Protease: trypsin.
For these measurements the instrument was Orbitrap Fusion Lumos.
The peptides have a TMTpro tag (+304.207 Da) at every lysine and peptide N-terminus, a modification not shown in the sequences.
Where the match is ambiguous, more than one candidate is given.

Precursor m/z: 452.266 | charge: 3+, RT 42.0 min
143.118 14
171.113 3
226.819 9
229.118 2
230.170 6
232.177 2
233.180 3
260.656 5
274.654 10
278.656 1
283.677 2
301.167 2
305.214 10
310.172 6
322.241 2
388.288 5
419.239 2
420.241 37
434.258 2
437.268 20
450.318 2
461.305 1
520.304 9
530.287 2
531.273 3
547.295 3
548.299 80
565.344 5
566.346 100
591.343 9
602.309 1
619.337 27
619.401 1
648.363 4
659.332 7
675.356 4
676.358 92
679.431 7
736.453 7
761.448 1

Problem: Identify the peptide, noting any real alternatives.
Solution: {"DQAGIDK": "99%"}

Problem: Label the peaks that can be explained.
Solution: 566.346 is y2 | 283.677 is y2^2 | 679.431 is y3 | 736.453 is y4 | 420.241 is b1 | 548.299 is b2 | 619.337 is b3 | 676.358 is b4 | 530.287 is b2-H2O | 531.273 is b2-NH3 | 602.309 is b3-NH3 | 659.332 is b4-NH3 | 520.304 is a2 | 591.343 is a3 | 648.363 is a4 | 143.118 is internal-GI-CO | 171.113 is internal-GI | 229.118 is internal-ID | 305.214 is cleaved tag

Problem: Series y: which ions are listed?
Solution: y2, y3 and y4.

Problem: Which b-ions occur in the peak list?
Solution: b1, b2, b3 and b4.

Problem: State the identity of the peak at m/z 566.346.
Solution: The peak at m/z 566.346 is y2: the last 2 residues (DK), charge 1+.

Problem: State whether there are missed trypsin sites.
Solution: Zero missed sites.